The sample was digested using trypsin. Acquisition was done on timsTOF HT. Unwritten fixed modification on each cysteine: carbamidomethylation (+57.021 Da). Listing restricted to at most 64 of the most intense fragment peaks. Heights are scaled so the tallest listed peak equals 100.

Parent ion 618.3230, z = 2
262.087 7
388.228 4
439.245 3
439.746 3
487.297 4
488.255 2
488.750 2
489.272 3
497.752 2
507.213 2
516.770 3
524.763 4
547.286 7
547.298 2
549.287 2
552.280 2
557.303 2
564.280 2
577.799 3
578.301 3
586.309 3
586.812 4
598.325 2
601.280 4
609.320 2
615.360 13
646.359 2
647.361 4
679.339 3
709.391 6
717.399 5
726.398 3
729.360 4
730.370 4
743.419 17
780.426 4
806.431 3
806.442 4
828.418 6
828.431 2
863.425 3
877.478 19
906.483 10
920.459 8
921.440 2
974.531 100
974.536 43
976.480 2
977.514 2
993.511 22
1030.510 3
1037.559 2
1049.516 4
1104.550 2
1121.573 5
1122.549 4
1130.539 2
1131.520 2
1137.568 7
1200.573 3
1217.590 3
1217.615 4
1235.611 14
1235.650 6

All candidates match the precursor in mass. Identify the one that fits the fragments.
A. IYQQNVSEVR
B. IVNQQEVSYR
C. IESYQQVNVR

Choice C, IESYQQVNVR. How many b and y ions does each candidate match? 1 for A, 1 for B and 7 for C.

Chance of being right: 0.99
Marked peaks: y3 (388.228); y4 (487.297); y5 (615.360); y6 (743.419); y7 (906.483); y8 (993.511); y9 (1122.549); y5-NH3 (598.325); y6-NH3 (726.398); y8-NH3 (976.480); y8-H2O++ (488.255); y8-NH3++ (488.750); y9-H2O (1104.550); parent-H2O++ (609.320)
Further peaks fit a co-eluting peptide: NM(ox)PPANTTFVK [z=2] - b2 (262.087); y6 (709.391); y7 (780.426); y8 (877.478); y9 (974.531); y10 (1121.573)